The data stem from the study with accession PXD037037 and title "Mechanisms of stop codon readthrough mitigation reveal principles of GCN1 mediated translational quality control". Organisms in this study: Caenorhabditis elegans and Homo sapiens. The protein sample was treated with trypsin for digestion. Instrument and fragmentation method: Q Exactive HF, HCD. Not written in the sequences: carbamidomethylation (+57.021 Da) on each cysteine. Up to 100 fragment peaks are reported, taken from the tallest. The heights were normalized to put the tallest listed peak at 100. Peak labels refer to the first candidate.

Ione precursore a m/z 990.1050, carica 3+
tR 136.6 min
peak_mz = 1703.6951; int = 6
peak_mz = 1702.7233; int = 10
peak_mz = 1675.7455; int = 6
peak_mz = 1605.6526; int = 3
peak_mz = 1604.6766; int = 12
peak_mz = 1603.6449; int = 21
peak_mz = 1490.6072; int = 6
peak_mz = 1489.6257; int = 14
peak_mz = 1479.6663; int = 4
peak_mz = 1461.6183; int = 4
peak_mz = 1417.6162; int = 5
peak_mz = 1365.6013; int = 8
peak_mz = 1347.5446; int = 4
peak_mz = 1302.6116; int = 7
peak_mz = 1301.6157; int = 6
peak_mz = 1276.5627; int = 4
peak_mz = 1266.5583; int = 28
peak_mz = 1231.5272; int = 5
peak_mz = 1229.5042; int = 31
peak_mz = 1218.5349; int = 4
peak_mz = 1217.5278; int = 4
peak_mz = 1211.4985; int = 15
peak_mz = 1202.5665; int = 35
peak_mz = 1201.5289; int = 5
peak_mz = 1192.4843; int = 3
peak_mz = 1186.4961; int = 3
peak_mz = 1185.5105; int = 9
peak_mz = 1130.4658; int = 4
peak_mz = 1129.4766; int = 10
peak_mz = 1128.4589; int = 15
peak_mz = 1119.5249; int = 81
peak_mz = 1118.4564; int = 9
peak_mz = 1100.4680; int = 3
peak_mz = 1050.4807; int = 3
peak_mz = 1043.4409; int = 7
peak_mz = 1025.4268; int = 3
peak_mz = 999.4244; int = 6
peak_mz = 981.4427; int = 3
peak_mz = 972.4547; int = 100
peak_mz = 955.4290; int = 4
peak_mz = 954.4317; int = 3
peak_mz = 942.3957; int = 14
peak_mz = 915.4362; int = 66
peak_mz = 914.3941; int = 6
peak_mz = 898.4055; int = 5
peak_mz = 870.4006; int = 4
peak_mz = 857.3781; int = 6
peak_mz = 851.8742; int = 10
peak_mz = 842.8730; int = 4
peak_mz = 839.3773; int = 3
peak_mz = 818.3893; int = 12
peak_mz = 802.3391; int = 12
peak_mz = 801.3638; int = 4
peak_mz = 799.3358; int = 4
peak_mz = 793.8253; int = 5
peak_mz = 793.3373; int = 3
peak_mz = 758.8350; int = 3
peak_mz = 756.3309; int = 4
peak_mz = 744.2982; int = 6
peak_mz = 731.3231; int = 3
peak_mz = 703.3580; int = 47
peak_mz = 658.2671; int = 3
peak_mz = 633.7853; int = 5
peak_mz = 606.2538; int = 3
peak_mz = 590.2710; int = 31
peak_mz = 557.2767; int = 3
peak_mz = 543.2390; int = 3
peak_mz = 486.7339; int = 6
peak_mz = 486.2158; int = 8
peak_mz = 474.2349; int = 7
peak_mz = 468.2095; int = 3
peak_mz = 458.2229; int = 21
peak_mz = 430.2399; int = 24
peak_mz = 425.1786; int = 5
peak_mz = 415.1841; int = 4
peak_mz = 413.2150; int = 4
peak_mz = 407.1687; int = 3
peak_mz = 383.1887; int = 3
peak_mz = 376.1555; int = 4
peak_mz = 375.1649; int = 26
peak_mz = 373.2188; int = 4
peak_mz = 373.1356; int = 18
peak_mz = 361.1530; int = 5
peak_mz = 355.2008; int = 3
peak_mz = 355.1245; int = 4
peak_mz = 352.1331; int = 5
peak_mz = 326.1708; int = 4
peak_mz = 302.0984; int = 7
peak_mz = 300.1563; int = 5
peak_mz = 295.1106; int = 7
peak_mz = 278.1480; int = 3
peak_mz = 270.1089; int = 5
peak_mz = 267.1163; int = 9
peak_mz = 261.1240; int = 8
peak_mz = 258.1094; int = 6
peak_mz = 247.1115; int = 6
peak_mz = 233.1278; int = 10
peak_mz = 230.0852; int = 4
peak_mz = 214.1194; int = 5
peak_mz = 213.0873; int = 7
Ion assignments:
373.2188,y3
430.2399,y4
590.2710,y5
703.3580,y6
818.3893,y7
915.4362,y8
458.2229,y8^2+
972.4547,y9
486.7339,y9^2+
1119.5249,y10
1266.5583,y11
633.7853,y11^2+
1479.6663,y13
870.4006,y15^2+
258.1094,b3
373.1356,b4
486.2158,b5
543.2390,b6
658.2671,b7
942.3957,b9
999.4244,b10
1128.4589,b11
1229.5042,b12
1489.6257,b14
1603.6449,b15
802.3391,b15^2+
1702.7233,b16
851.8742,b16^2+
413.2150,y4-17
801.3638,y7-17
898.4055,y8-17
954.4317,y9-18
955.4290,y9-17
1202.5665,y11-64
731.3231,y13-18^2+
355.1245,b4-18
468.2095,b5-18
1211.4985,b12-18
606.2538,b12-18^2+
793.3373,b15-18^2+
793.8253,b15-17^2+
842.8730,b16-18^2+
914.3941,a9
1100.4680,a11
213.0873,int(PD)
214.1194,int(NV)
233.1278,int(PY-28)
247.1115,int(VM(+15.99))
261.1240,int(PY)
267.1163,int(M(+15.99)F-28)
270.1089,int(GPD)
295.1106,int(M(+15.99)F)
300.1563,int(ADL)
302.0984,int(DAD)
326.1708,int(PDI)
352.1331,int(M(+15.99)FG)
361.1530,int(NVM(+15.99))
375.1649,int(PYN)
415.1841,int(DADL)
425.1786,int(HGET)
474.2349,int(PYNV)
Call: ADADLGDFHGETPYNVM(+15.99)FGPDICGPTR, confident
Formula: C128H186N34O44S2
Precursor error: +4.3 ppm
Share of listed intensity explained: 81%
Bonds covered: 20 of 26
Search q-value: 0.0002
From protein: Calreticulin (crt-1, P27798)
Location: 111-137
Species: Caenorhabditis elegans
Observed mass: 2967.293 Da